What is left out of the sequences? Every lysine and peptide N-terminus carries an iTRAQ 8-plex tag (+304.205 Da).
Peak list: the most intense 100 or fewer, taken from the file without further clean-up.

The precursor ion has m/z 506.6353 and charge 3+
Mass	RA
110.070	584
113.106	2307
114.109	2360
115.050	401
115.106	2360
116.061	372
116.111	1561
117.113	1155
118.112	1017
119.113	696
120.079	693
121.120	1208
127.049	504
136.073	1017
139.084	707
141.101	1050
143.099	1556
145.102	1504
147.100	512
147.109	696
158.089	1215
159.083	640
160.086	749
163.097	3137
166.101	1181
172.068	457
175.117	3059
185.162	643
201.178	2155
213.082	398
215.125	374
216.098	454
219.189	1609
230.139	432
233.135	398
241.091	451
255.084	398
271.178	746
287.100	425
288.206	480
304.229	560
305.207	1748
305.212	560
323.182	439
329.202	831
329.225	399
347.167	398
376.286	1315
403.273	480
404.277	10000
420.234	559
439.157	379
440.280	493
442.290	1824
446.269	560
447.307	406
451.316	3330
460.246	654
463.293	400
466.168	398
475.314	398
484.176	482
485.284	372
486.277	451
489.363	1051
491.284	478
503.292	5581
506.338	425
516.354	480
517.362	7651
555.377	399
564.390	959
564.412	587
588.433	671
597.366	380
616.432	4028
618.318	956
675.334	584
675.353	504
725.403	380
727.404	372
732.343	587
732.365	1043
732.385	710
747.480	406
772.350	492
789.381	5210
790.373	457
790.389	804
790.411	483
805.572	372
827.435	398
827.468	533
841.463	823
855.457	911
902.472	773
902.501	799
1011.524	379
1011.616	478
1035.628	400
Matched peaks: reporter ion (113.106), reporter ion (114.109), int(GG) (115.050), reporter ion (115.106), reporter ion (116.111), reporter ion (117.113), reporter ion (118.112), reporter ion (119.113), reporter ion (121.120), y1-NH3 (158.089), y1 (175.117), y4-NH3^2+ (215.125), int(GGT) (216.098), y2-NH3 (271.178), int(GGGD) (287.100), y2 (288.206), intact tag (305.212), a1 (376.286), b1 (404.277), y4 (446.269), y5-H2O (485.284), a2 (489.363), y5 (503.292), b2 (517.362), a3 (588.433), b3 (616.432), y6 (618.318), y7 (675.334), y8 (732.365), y9-NH3 (772.350), y9 (789.381), y9 M+1 (790.389), y10 (902.472)
Proposed sequence: VLVIGGGDGGTLR
Est. probability: 0.99
PTMs: only the fixed ones
Elemental formula: C59[13C]7H116N19[15N]O20
Matched intensity: 56%
Bonds covered: 11 of 12
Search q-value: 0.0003

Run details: organism=Thermococcus eurythermalis. Sample details: strain: A501; material: cells; medium: Thermococcales rich medium; genome: CP008887-CP008888. Digestion of the proteins employed trypsin. The instrument was TripleTOF 5600.